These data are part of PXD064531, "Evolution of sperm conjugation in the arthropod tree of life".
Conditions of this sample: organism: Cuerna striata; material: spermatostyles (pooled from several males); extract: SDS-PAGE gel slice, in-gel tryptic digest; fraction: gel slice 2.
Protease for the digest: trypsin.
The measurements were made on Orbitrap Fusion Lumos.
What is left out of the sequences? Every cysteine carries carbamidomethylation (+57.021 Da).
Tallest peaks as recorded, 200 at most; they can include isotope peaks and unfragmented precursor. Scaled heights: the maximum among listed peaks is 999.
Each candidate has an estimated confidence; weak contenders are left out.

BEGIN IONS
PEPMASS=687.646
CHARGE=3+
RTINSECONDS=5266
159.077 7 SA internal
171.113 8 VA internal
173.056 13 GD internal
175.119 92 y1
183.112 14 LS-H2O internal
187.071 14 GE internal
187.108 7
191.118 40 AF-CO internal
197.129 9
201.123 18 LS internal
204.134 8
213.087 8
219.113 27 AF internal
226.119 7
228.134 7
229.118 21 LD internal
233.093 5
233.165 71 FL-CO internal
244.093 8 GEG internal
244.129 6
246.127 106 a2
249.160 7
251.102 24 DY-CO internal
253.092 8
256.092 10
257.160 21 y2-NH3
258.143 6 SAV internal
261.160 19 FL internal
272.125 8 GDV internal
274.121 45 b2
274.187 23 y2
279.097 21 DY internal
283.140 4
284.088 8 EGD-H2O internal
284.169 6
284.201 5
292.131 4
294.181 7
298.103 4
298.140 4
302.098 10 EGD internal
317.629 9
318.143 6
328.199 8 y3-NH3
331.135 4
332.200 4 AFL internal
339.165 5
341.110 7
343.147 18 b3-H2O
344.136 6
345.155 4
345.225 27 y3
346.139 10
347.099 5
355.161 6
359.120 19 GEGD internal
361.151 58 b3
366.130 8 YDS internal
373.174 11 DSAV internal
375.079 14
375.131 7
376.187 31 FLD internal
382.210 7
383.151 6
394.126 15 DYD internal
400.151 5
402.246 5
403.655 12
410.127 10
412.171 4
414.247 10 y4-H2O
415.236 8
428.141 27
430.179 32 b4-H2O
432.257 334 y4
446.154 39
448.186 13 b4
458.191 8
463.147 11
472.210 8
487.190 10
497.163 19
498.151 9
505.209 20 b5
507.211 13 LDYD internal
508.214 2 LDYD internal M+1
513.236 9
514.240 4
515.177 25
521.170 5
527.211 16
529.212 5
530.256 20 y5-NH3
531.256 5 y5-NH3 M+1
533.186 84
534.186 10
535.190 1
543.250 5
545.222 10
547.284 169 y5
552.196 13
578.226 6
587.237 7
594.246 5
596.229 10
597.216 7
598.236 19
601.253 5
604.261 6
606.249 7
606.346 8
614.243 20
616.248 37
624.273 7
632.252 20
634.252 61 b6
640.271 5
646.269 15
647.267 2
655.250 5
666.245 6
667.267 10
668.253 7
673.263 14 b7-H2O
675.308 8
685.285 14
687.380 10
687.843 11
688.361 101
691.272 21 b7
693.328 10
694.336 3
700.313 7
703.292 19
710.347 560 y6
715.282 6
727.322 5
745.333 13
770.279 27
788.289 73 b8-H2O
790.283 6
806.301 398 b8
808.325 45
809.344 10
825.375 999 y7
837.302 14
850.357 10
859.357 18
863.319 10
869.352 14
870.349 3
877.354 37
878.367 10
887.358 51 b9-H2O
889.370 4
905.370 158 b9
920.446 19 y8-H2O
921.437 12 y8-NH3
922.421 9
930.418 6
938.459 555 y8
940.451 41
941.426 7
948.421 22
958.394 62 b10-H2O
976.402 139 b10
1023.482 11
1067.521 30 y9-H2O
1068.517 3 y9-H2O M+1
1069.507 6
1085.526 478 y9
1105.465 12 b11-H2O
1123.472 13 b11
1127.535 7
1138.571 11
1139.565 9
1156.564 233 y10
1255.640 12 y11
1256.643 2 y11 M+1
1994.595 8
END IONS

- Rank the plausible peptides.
  CLSSGEGDVAFLDYDSAVR (confidence 99%)